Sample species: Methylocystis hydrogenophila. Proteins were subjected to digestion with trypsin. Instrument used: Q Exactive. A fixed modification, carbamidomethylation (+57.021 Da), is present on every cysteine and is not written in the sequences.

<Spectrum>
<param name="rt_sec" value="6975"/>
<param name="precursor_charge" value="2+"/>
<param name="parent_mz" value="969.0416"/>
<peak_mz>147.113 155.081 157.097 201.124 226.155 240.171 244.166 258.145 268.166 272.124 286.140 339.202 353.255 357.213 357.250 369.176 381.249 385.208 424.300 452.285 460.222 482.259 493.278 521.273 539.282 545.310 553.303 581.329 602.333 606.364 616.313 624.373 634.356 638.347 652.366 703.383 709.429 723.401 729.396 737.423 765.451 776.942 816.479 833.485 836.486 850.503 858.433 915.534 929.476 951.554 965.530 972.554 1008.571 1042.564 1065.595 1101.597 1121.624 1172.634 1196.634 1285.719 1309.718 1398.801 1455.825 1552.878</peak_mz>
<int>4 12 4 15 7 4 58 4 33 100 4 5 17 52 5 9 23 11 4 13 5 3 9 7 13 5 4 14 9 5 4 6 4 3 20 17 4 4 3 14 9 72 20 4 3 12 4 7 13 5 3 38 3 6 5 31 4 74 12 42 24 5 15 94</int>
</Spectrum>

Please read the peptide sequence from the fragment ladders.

In neutral form, the 2+ precursor at m/z 969.0416 has a mass of 1936.069 Da.

y series, C-terminal residue first, counted from water plus a proton (19.018):
y1 147.113: +128.095 = K
y2 244.166: +97.053 = P
y3 357.250: +113.084 = L/I
y5 545.310: +188.060 = tentatively G + M, or S + T, order unknown
y6 602.333: +57.023 = G
y7 703.383: +101.050 = T
y9 915.534: +212.151 = tentatively L/I + V, order unknown
y10 972.554: +57.020 = G
y11 1101.597: +129.043 = E
y12 1172.634: +71.037 = A
y13 1285.719: +113.085 = L/I
y14 1398.801: +113.082 = L/I
y15 1455.825: +57.024 = G
y16 1552.878: +97.053 = P
Difference between MH+ and the last y ion: 384.20 = a gap (residues unknown)

Reading the b ions from the N-terminus, with a proton (1.007) as the start:
b? 157.097: +156.090 = tentatively R, or G + V, order unknown
b? 272.124: +115.027 = D
b? 385.208: +113.084 = L/I
b? 482.259: +97.051 = P
b? 539.282: +57.023 = G
b? 652.366: +113.084 = L/I
b? 765.451: +113.085 = L/I
b? 836.486: +71.035 = A
b? 965.530: +129.044 = E
b? 1121.624: +156.094 = tentatively R, or G + V, order unknown

Given the precursor mass, the b ion at 1121.624 and the y ion at 915.534 break bonds that are 99.07 apart: V
Given the precursor mass, the b ion at 1121.624 and the y ion at 703.383 break bonds that are 113.08 apart: L/I

Sequence with mass gaps: <156.090>DLPGLLAEGVLTG<188.060>LPK. I and L are not distinguished.

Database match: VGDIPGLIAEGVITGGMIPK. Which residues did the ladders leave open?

156.090 = VG (calculated 156.090)
188.060 = GM (calculated 188.062)
Whole peptide: calculated 1936.070 Da, measured 1936.069.

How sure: 0.99
Peaks accounted for: y1 = 147.11, y2 = 244.17, y3 = 357.25, y5 = 545.31, y6 = 602.33, y7 = 703.38, y9 = 915.53, y10 = 972.55, y11 = 1101.60, y12 = 1172.63, y13 = 1285.72, y14 = 1398.80, y15 = 1455.83, y16 = 1552.88, y16^2+ = 776.94, y17^2+ = 833.49, b2 = 157.10, b3 = 272.12, b4 = 385.21, b5 = 482.26, b6 = 539.28, b7 = 652.37, b8 = 765.45, b9 = 836.49, b10 = 965.53, b12 = 1121.62, y2-H2O = 226.16, b6-H2O = 521.27, b7-H2O = 634.36, a4 = 357.21, a7 = 624.37, int PG = 155.08, int IPG = 268.17, int GDI = 286.14, int IPGL = 381.25, int PGLIA = 452.29, int PGLIAE = 581.33